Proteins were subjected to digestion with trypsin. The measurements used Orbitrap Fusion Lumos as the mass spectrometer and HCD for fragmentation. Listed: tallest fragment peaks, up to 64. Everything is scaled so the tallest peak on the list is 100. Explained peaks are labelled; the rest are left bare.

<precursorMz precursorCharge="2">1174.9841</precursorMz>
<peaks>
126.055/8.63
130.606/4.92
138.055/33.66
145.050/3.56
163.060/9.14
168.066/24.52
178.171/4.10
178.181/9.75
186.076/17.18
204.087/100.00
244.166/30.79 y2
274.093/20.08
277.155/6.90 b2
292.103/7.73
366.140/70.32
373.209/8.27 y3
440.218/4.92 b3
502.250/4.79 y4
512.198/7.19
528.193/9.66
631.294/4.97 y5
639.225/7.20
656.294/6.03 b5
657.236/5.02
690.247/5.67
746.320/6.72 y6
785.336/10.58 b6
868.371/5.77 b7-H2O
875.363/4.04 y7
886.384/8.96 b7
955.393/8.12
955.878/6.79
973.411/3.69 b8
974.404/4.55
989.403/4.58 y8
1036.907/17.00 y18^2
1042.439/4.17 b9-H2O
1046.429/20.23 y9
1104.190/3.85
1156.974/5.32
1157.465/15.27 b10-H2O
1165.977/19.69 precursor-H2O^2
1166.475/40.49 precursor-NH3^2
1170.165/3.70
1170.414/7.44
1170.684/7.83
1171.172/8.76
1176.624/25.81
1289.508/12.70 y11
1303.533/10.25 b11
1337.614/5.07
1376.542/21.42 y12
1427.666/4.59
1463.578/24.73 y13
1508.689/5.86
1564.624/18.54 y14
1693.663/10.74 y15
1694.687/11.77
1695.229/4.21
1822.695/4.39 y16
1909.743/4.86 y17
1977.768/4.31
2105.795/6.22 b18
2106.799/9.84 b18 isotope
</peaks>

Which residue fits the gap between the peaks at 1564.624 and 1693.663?
With a residue mass of 129.043, glutamate (E) matches the gap of 129.039.

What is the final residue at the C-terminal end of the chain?
Lysine, K.

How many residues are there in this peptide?
A total of 20 residues.

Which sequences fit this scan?
IYYSEETSSDQGNEDEEEPK
Certainty: confident, 99%

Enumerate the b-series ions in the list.
b2, b3, b5, b6, b7, b8, b11 and b18.

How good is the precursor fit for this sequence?
Since the calculated m/z is 1174.9799, the error works out to +3.6 ppm.

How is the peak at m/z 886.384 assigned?
The annotation at m/z 886.384 is b7, which stands for the first 7 residues (IYYSEET), charge 1+.